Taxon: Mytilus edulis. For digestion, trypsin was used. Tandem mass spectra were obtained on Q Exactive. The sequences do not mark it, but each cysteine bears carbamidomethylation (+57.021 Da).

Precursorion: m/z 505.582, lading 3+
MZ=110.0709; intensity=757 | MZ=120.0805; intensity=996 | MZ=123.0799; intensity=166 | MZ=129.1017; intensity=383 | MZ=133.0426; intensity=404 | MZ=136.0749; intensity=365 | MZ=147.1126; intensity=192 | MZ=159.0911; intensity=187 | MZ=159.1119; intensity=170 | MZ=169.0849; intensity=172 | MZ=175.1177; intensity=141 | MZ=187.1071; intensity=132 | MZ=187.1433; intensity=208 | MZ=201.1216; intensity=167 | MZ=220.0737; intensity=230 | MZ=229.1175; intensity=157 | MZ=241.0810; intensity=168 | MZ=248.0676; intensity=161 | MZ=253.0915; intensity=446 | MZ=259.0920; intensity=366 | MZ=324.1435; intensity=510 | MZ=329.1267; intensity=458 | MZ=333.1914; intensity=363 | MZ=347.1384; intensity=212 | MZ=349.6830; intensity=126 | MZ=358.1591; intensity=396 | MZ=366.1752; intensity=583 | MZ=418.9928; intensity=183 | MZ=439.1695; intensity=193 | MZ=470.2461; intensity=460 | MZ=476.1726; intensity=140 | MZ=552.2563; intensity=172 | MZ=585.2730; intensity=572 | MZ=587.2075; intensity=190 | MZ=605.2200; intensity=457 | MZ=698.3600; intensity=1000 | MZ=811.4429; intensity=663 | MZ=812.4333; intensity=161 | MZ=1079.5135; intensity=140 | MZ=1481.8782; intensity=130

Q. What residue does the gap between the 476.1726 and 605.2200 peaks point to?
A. Spacing 129.0474 -> glutamate (E), residue mass 129.0426.

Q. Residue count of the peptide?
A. It contains 12 residues.

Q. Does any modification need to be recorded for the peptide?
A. No reportable modification.

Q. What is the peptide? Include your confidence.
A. CSVEEVILDHWK
Assignment confidence: 99%

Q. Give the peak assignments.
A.
y1 +K	147.1126
y2 +W	333.1914
y3 +H	470.2461
y4 +D	585.2730
y5 +L	698.3600
y5++	349.6830
y6 +I	811.4429
b2 +CS	248.0676
b3 +V	347.1384
b4 +E	476.1726
b5 +E	605.2200
y1-H2O	129.1017
b3-H2O	329.1267
b5-H2O	587.2075
a1	133.0426
a2	220.0737
SV-CO internal	159.1119
SV internal	187.1071
VE-CO internal	201.1216
VE internal	229.1175
EE-H2O internal	241.0810
DH internal	253.0915
EE internal	259.0920
HW internal	324.1435
VEE internal	358.1591
LDH internal	366.1752
DHW internal	439.1695
LDHW internal	552.2563
H immonium	110.0709
W immonium	159.0911

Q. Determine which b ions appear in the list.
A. b2, b3, b4 and b5.